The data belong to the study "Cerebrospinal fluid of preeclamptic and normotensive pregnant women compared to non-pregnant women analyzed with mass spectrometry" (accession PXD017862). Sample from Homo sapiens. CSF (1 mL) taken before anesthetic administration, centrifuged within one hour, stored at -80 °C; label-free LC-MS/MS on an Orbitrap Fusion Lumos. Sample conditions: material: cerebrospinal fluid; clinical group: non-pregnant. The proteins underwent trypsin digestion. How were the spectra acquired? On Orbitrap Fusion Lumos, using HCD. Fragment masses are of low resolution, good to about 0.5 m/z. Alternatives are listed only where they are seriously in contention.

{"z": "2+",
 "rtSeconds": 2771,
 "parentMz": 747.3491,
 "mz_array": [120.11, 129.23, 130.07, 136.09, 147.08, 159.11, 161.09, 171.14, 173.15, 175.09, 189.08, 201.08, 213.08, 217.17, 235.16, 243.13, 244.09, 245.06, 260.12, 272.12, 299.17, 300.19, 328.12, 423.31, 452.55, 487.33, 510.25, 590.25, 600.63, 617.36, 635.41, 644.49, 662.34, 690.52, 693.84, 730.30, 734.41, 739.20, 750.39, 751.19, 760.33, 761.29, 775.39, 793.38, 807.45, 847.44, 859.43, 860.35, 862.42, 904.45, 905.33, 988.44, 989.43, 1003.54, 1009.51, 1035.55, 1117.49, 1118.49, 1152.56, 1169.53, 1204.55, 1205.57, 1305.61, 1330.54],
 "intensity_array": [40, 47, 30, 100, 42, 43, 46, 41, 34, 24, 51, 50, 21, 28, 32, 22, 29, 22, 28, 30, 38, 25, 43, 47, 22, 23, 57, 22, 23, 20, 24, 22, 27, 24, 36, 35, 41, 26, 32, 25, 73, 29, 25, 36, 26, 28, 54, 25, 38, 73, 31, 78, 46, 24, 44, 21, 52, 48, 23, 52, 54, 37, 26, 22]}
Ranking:
1. TSTSEEVCSFYLK [0.90]
Monoisotopic mass: 1492.6756 Da
Precursor error: +5.4 ppm
Intensity explained: 42%
Bonds covered: 9 of 12
Taxon: Homo sapiens
Measured neutral mass: 1492.684 Da
Stretches of unproven order: T1-S2, C8-F10
Marked peaks: 120.11 is imm. F; 136.09 is imm. Y; 147.08 is y1; 161.09 is a2; 171.14 is b2-18; 189.08 is b2; 243.13 is y2-17; 260.12 is y2; 272.12 is b3-18; 423.31 is y3; 644.49 is y11-18^2; 734.41 is b7; 760.33 is y6; 761.29 is y6 M+1; 859.43 is y7; 860.35 is y7 M+1; 988.44 is y8; 989.43 is y8 M+1; 1117.49 is y9; 1204.55 is y10; 1205.57 is y10 M+1; 1305.61 is y11